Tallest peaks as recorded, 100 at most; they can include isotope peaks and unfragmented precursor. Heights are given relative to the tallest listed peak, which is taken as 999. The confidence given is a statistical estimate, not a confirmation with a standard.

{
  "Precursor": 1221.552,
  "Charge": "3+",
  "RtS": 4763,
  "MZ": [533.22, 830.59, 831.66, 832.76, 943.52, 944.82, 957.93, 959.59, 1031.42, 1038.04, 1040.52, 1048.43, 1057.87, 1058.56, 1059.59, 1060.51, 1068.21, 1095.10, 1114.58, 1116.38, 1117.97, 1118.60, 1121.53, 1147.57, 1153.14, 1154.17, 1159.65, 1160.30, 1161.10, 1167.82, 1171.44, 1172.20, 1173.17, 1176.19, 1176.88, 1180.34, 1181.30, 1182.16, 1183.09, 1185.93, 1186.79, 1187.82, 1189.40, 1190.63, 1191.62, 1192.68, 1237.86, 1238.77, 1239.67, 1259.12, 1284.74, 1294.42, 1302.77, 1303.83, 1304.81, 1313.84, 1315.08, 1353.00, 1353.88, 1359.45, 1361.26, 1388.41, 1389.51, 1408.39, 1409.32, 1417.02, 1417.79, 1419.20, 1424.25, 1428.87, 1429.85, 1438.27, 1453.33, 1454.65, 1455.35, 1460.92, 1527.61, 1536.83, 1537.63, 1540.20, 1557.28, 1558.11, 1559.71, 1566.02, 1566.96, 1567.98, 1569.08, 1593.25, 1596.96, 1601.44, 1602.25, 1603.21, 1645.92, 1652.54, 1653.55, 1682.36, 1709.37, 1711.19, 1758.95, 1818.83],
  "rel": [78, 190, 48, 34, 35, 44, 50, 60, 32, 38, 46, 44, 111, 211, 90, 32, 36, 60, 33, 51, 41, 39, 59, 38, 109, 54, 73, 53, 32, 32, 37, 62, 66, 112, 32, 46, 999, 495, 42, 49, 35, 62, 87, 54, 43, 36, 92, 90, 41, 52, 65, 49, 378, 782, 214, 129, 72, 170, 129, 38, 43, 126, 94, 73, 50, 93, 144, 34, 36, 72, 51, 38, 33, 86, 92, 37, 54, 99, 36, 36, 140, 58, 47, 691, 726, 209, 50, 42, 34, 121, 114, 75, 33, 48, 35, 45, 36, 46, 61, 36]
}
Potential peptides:
1) DADC[+57.0215]APEEAVMIGDDC[+57.0215]RDDVDGAQNIGMLGILVK	confident
Calculated mass: 3661.6368 Da | Explained intensity: 39% | Bond coverage: 14 of 33 | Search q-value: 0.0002 | Species: Mus musculus
Fragment annotation:
ion	m/z
y8	830.59
y10	1057.87
y11	1185.93
y13	1313.84
y14	1428.87
y22^2	1181.30
y23^2	1237.86
y25^2	1353.00
y26^2	1388.41
y29^2	1566.02
y30^2	1601.44
b5	533.22
b9	959.59
b10	1058.56
b11	1189.40
b12	1302.77
b26^2	1417.02
b32^2	1709.37
b33^2	1758.95
b12-H2O	1284.74
y8 isotope	831.66
b10 isotope	1059.59
y11 isotope	1186.79
y14 isotope	1429.85

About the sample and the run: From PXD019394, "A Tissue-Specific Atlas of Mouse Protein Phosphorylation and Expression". The origin of the sample is Mus musculus. The sample: run type: fraction series; material: brain; extract: whole proteome, in-gel tryptic digest; fraction: 10. For digestion, trypsin was used. MS instrument: LTQ Orbitrap | fragmentation: CID. The fragment scans are low resolution (about ±0.5 m/z).